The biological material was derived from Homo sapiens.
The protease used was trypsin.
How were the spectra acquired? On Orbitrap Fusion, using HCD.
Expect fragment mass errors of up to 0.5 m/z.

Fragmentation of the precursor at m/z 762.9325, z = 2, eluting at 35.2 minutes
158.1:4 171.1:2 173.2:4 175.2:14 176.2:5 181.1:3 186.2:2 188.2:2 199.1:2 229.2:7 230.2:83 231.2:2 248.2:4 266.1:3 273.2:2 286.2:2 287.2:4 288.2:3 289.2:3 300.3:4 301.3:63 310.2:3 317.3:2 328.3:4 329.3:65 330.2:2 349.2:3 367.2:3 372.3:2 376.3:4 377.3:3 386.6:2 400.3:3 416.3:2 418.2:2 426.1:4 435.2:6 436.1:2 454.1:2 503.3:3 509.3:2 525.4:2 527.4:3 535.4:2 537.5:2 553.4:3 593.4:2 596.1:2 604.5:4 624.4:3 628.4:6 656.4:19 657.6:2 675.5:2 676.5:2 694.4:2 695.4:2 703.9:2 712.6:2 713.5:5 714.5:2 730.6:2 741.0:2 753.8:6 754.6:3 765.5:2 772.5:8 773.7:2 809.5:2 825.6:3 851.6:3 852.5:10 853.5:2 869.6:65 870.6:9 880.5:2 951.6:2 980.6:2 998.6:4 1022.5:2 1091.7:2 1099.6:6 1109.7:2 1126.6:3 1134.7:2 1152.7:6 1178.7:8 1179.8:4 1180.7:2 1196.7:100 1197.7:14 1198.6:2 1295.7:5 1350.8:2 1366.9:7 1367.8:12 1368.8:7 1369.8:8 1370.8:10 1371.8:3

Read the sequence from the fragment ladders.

The precursor's neutral mass is 1523.850 Da, given m/z 762.9325 and charge 2+.

Stepping through the y ions from the C-terminus, beginning from water plus a proton (19.018):
y1 175.2: +156.2 = R
y3 317.3: +142.1 = tentatively A + A
y4 416.3: +99.0 = V
y5 503.3: +87.0 = S
y6 604.5: +101.2 = T
y7 675.5: +71.0 = A
y8 772.5: +97.0 = P
y9 869.6: +97.1 = P
y10 998.6: +129.0 = E
y11 1099.6: +101.0 = T
y12 1196.7: +97.1 = P
From the final y ion to the full peptide (MH+): 328.2 = V with the terminal +229.16

Reading the b ions from the N-terminus, with a proton (1.007) as the start:
b1 329.3: +328.3 = V with the terminal +229.16
b3 527.4: +198.1 = possibly P + T, or V + V
b4 656.4: +129.0 = E
b? 1109.7: +453.3 = unidentified residues
b? 1350.8: +241.1 = possibly L/I + Q
Between the last b ion and the whole peptide (MH+ - H2O): 156.0 = R

Combined: (tmt)-VPTEPPATSV[142.1]R. These steps give only the mass of each gap.

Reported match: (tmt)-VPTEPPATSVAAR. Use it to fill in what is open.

- AA: calculated 142.074, observed 142.1
Its calculated mass is 1523.851 Da, and the precursor gives 1523.850.

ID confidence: 0.99
Peak labels: 158.1 (y1-NH3), 175.2 (y1), 229.2 (y2-NH3), 300.3 (y3-NH3), 301.3 (a1), 317.3 (y3), 329.3 (b1), 416.3 (y4), 503.3 (y5), 527.4 (b3), 604.5 (y6), 628.4 (a4), 656.4 (b4), 657.6 (b4 M+1), 675.5 (y7), 772.5 (y8), 773.7 (y8 M+1), 851.6 (y9-H2O), 852.5 (y9-NH3), 853.5 (y9-NH3 M+1), 869.6 (y9), 870.6 (y9 M+1), 980.6 (y10-H2O), 998.6 (y10), 1091.7 (b9-H2O), 1099.6 (y11), 1109.7 (b9), 1178.7 (y12-H2O), 1179.8 (y12-H2O M+1), 1196.7 (y12), 1197.7 (y12 M+1), 1350.8 (b12)